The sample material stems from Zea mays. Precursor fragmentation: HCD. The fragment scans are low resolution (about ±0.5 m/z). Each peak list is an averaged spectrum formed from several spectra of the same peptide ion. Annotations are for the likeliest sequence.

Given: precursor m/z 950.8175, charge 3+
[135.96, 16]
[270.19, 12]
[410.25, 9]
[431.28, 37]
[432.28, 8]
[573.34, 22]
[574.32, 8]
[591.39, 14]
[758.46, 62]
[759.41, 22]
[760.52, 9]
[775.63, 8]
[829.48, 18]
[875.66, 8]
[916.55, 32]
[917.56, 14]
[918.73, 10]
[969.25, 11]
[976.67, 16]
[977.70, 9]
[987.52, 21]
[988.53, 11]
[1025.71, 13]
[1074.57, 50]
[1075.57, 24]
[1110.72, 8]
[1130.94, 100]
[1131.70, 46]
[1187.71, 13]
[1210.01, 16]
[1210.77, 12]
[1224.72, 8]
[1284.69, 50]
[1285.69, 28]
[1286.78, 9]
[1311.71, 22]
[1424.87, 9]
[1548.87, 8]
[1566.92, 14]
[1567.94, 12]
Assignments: y5 at 431.28; y8 +PDD at 758.46; y9 +A at 829.48; y10 +S at 916.55; y11 +A at 987.52; y12 +S at 1074.57; y13 +I at 1187.71; y14 +P at 1284.69; y20++ at 969.25; y21++ +L at 1025.71; y23++ +PL at 1130.94; y25++ +GT at 1210.01; b6 at 591.39; b15 at 1566.92; b6-H2O at 573.34; b15-H2O at 1548.87; y5 M+1 at 432.28; b6-H2O M+1 at 574.32; y8 M+1 at 759.41; y10 M+1 at 917.56; y11 M+1 at 988.53; y12 M+1 at 1075.57; y14 M+1 at 1285.69; b15 M+1 at 1567.94
First choice: YGPDGTPLLRPLNATPISASAPDDAGAGR - probable, 90%
Mods: none
Molecular formula: C123H196N36O42
Theoretical neutral mass: 2849.4308 Da
Matched intensity: 74%